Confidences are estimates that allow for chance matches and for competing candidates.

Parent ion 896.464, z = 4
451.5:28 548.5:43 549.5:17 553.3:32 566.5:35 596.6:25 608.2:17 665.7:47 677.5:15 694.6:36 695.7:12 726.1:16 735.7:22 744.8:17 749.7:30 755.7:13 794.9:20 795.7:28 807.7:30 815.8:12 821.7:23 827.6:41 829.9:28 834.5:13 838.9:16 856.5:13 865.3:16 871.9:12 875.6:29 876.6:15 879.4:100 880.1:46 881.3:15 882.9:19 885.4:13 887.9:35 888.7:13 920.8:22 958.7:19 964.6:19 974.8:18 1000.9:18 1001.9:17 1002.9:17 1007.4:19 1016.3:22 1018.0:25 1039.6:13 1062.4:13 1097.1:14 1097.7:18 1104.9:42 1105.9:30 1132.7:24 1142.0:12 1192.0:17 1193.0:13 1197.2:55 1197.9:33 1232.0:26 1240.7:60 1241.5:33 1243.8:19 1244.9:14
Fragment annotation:
451.5 y(1)
548.5 y(2)-18
553.3 y(7)^2+
566.5 y(2)
596.6 y(8)^2+
665.7 b(10)^2+
677.5 y(3)-17
694.6 y(3)
695.7 y(3) iso1
735.7 b(4) or b(12)-18^2+
744.8 b(12)^2+
807.7 y(4)
875.6 b(6)-18
876.6 b(6)-18 iso1
879.4 b(15)-18^2+
887.9 b(15)^2+
920.8 y(5)
1104.9 y(7)
1105.9 y(7) iso1
Top hit: (tmtpro)-GEPFASHSLVSATSVGDSGTAESPSLLQDK(tmtpro), fairly confident
Mods: a TMTpro tag on the N-terminus and a TMTpro tag on K30; Monoisotopic mass: 3581.8346 Da; Bonds covered: 10 of 29; Taxon: Homo sapiens; Neutral mass: 3581.827 Da

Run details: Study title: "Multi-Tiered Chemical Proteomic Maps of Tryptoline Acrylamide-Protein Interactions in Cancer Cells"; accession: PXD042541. Sample organism: Homo sapiens. Protein digestion was performed with trypsin. Fragmented by CID. Fragment m/z values are accurate only to about 0.5.